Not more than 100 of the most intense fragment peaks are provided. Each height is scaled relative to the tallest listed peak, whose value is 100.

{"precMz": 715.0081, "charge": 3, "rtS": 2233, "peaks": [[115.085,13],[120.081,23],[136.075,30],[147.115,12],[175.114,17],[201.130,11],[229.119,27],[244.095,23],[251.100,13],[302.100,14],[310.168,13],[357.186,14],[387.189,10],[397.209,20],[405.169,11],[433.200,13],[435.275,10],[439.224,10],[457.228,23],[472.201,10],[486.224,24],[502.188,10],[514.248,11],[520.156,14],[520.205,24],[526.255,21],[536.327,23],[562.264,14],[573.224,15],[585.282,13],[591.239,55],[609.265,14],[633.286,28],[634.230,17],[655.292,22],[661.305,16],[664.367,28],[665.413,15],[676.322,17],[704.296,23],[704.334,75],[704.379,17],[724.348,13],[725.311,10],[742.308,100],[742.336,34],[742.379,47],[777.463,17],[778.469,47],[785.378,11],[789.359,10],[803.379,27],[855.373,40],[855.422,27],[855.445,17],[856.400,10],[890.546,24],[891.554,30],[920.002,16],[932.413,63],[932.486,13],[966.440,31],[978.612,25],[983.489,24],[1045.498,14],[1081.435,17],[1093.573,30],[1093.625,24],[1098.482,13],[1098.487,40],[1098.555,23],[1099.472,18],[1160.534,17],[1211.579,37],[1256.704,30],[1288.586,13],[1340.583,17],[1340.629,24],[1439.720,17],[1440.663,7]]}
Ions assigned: [(147.115, "y1"), (397.209, "y3"), (526.255, "y4"), (655.292, "y5"), (742.336, "y6"), (855.422, "y7"), (1098.487, "y9"), (1211.579, "y10"), (1340.629, "y11"), (405.169, "b4"), (520.205, "b5"), (591.239, "b6"), (704.334, "b7"), (803.379, "b8"), (1160.534, "b11"), (1288.586, "b12"), (725.311, "y6-NH3"), (966.440, "y8-NH3"), (502.188, "b5-H2O"), (573.224, "b6-H2O"), (785.378, "b8-H2O"), (115.085, "a2"), (302.100, "internal DDA"), (457.228, "internal VELD"), (120.081, "imm. F"), (136.075, "imm. Y")]
Peptide candidates:
#1 AAFDDAIVELDQLSEESYK | confident, 99%
Formula: C94H143N21O36
Monoisotopic mass: 2142.0005 Da
Precursor error: +0.9 ppm
Matched intensity: 36%
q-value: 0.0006
Precursor neutral mass: 2142.002 Da
Residues whose order the peaks leave open: A1-D4, S17-Y18

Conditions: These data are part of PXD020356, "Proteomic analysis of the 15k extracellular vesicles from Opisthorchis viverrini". Origin (species): Opisthorchis viverrini. Recorded for this sample: material: extracellular vesicles pelleting at 15,000 g (microvesicles); extract: EV cargo (luminal) proteins. Proteins were cut into peptides with trypsin. Instrument = TripleTOF 6600.